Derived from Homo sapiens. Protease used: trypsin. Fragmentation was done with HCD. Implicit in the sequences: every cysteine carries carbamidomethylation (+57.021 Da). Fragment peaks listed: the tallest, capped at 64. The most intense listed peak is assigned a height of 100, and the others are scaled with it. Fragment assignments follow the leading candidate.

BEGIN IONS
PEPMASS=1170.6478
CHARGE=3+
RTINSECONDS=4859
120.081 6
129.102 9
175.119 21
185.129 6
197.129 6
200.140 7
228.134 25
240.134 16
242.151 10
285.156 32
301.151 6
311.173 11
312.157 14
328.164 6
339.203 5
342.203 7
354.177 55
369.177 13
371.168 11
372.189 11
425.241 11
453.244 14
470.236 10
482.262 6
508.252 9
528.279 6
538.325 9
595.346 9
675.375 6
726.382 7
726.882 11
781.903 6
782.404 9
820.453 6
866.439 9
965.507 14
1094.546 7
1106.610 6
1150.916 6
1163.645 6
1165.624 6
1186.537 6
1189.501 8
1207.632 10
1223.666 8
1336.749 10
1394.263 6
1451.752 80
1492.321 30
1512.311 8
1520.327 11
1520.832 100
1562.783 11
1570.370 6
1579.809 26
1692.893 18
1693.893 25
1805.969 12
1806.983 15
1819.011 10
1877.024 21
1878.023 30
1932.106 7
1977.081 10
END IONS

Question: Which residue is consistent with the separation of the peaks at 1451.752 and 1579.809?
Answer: Gap: 128.057 | Match: glutamine (Q) | Residue mass: 128.059

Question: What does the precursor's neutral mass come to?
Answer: The value is 3508.922 Da, the product of (m/z − 1.00728) and 3.

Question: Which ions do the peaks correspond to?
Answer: [(175.119, "y(1)"), (508.252, "y(4)"), (866.439, "y(7)"), (965.507, "y(8)"), (1094.546, "y(9)"), (1207.632, "y(10)"), (1451.752, "y(12)"), (726.382, "y(12)²⁺"), (1579.809, "y(13)"), (1692.893, "y(14)"), (1805.969, "y(15)"), (1877.024, "y(16)"), (1520.327, "y(28)²⁺"), (228.134, "b(2)"), (285.156, "b(3)"), (372.189, "b(4)"), (528.279, "b(6)"), (1562.783, "y(13)-NH3"), (781.903, "y(13)-NH3²⁺"), (354.177, "b(4)-H2O"), (453.244, "b(5)-H2O"), (200.140, "a(2)"), (185.129, "internal AL"), (197.129, "internal PV"), (242.151, "internal LQ"), (301.151, "internal GSVG"), (312.157, "internal PVD"), (328.164, "internal VNN"), (339.203, "internal LQP"), (342.203, "internal DLL"), (369.177, "internal GPVD"), (371.168, "internal NNAA"), (425.241, "internal PVDL"), (538.325, "internal PVDLL"), (120.081, "imm F"), (726.882, "y(12)²⁺ isotope"), (782.404, "y(13)-NH3²⁺ isotope"), (1693.893, "y(14) isotope"), (1806.983, "y(15) isotope"), (1878.023, "y(16) isotope")]

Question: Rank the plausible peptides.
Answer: (+43.01)-ALGSVGPVDLLVNNAAVALLQPFLEVTKEAFDR (90%)

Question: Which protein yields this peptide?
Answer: L-xylulose reductase (DCXR, Q7Z4W1), residues 70 to 102.

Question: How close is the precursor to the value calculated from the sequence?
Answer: Referenced to the computed m/z of 1170.6383, the error is +8.1 ppm.